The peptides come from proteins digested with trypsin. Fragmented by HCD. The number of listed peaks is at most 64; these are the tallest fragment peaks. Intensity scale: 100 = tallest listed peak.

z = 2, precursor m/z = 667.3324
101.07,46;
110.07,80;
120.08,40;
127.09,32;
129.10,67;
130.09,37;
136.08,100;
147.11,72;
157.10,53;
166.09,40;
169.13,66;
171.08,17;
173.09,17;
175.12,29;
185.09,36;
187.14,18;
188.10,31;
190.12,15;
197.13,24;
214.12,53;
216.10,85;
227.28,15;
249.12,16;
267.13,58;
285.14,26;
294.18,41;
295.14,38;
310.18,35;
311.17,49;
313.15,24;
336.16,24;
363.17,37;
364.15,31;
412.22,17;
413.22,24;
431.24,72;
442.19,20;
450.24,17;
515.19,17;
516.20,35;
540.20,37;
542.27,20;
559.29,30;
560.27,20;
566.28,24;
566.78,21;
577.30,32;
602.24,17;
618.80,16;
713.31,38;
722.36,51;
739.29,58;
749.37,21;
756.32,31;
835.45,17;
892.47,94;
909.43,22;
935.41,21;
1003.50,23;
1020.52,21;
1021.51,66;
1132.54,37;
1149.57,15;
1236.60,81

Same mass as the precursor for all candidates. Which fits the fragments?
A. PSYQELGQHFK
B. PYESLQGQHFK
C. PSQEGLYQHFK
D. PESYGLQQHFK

Answer: C
Ion matches (b and y): 8 for A, 6 for B, 14 for C and 7 for D.

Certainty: almost certain, 99%
Marked peaks: immonium Y (136.08), y7+ (892.47), internal-SQ (216.10), y10+ (1236.60), immonium H (110.07), y1+ (147.11), y3+ (431.24), y1-H2O+ (129.10), y8+ (1021.51), a2+ (157.10), y5+ (722.36), immonium Q (101.07), y2+ (294.18), immonium F (120.08), b3-H2O+ (295.14), y9-NH3+ (1132.54), y1-NH3+ (130.09), b2+ (185.09), internal-SQ-CO (188.10), y4+ (559.29), internal-HF (285.14), b3+ (313.15), y9-H2O++ (566.28), y8-H2O+ (1003.50), y9-NH3++ (566.78), b4+ (442.19), y4-NH3+ (542.27), y6+ (835.45), y10++ (618.80), y9+ (1149.57)